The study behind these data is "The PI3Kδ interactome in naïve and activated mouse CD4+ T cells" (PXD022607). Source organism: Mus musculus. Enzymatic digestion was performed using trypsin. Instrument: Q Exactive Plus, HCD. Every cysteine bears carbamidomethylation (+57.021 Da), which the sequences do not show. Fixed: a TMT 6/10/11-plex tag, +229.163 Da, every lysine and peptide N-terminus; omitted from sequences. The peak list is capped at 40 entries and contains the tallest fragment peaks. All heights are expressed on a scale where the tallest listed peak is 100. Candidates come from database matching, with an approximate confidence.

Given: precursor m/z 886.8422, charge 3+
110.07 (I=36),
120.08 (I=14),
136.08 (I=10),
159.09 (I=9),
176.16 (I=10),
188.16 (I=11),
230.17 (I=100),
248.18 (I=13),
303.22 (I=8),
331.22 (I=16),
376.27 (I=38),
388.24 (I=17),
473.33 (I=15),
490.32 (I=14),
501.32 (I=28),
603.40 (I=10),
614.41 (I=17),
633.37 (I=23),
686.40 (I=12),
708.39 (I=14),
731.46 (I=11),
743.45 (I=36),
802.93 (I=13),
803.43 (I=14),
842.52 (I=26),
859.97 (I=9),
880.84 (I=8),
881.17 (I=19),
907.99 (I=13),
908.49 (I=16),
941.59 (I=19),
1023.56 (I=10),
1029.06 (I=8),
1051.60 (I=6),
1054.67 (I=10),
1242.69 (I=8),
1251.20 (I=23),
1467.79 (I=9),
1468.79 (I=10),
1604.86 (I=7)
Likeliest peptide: TGLIEVVLHSDTIANIQLNK with a sodium ion in place of a proton (+21.982 Da); the site is not settled
ID confidence: 90%
Fragment assignments: 110.07 (imm H), 230.17 (tag ion), 303.22 (a1), 331.22 (b1), 376.27 (y1), 388.24 (b2), 473.33 (a3), 490.32 (y2), 501.32 (b3), 603.40 (y3), 614.41 (b4), 708.39 (b11²⁺), 731.46 (y4), 743.45 (b5), 802.93 (y12²⁺), 803.43 (y12²⁺ isotope), 842.52 (b6), 880.84 (parent-H2O³⁺), 881.17 (parent-NH3³⁺), 907.99 (b15²⁺), 908.49 (b15²⁺ isotope), 941.59 (b7), 1054.67 (b8), 1467.79 (y11), 1468.79 (y11 isotope), 1604.86 (y12)